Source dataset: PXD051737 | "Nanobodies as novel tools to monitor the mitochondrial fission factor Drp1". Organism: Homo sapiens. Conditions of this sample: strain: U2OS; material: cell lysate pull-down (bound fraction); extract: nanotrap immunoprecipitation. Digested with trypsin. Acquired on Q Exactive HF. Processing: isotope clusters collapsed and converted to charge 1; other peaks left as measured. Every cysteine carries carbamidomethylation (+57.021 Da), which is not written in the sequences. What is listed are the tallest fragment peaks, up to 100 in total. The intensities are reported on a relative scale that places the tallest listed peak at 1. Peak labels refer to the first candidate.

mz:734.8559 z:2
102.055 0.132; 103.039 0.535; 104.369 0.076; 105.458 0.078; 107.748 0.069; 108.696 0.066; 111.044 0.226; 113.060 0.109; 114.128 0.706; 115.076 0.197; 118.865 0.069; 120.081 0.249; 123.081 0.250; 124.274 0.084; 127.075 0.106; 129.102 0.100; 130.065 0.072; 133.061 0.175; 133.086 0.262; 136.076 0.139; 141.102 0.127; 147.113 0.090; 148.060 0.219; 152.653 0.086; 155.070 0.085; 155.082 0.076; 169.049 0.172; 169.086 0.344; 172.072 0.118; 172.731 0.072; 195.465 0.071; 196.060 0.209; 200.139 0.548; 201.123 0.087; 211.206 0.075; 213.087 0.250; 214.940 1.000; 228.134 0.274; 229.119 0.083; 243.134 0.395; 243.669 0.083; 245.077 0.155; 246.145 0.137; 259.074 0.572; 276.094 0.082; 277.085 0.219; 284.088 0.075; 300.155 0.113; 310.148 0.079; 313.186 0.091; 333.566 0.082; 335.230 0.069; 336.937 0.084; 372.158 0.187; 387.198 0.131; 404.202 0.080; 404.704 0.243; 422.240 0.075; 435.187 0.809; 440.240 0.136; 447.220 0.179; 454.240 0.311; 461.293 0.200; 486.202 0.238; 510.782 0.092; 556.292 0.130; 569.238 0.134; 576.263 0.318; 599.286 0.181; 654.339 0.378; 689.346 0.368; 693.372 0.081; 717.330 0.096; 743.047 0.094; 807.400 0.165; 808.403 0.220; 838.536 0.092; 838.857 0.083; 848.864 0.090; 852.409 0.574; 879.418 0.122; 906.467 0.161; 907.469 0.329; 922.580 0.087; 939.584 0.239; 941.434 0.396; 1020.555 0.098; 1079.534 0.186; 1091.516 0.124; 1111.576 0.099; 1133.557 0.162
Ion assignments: {"147.11": "y1 +K", "447.22": "y4 +NEG", "576.26": "y5 +E", "689.35": "y6 +I", "852.41": "y7 +Y", "1079.53": "y9 +NL", "277.09": "b2 +EM[Oxidation]", "129.10": "y1-H2O", "213.09": "b2-CH4SO", "259.07": "b2-H2O", "372.16": "b3-H2O", "486.20": "b4-H2O", "599.29": "b5-H2O", "102.06": "a1", "136.08": "Y immonium"}
Possible peptides:
* EM[Oxidation]LNLYIENEGK, very high, 99%
Mods: oxidation on M2
Molecular formula: C63H101N15O23S
Theoretical neutral mass: 1467.6915 Da
Error: +3.9 ppm
Share of listed intensity explained: 21%
Bonds covered: 7 of 11
Protein: Heat shock 70 kDa protein 4 (HSPA4, P34932)
Residues: 592-603
Neutral mass: 1467.697 Da
Order taken from the database: E1-M2, N4-L5, N9-G11